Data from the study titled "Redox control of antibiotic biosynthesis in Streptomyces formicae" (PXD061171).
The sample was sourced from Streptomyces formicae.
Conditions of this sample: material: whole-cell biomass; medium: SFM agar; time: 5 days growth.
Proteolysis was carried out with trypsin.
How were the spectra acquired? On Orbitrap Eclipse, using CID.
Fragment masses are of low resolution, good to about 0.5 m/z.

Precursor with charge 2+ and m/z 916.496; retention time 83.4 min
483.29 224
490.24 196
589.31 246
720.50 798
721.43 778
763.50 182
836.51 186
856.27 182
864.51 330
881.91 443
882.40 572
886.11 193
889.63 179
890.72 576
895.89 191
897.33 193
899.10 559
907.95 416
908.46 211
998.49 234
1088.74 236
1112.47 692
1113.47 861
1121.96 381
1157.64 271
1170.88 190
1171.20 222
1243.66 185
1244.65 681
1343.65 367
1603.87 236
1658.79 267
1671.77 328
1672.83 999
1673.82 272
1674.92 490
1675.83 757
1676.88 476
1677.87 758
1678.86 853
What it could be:
1. (+304.21)-GQVSSAYDLTLFAR, 90%
Elemental formula: C76[13C]7H131N19[15N]2O25
Monoisotopic mass: 1830.9801 Da
Cleavages seen: 5 of 13
Annotated peaks:
483.29 224 unassigned
490.24 196 b2
589.31 246 b3
720.50 798 y6
721.43 778 unassigned
763.50 182 b5
836.51 186 unassigned
856.27 182 unassigned
864.51 330 unassigned
881.91 443 unassigned
882.40 572 unassigned
886.11 193 unassigned
889.63 179 unassigned
890.72 576 unassigned
895.89 191 unassigned
897.33 193 unassigned
899.10 559 unassigned
907.95 416 unassigned
908.46 211 p-17^2+
998.49 234 y8
1088.74 236 unassigned
1112.47 692 b8
1113.47 861 unassigned
1121.96 381 unassigned
1157.64 271 unassigned
1170.88 190 unassigned
1171.20 222 unassigned
1243.66 185 y11
1244.65 681 unassigned
1343.65 367 unassigned
1603.87 236 unassigned
1658.79 267 unassigned
1671.77 328 unassigned
1672.83 999 unassigned
1673.82 272 unassigned
1674.92 490 unassigned
1675.83 757 unassigned
1676.88 476 unassigned
1677.87 758 unassigned
1678.86 853 unassigned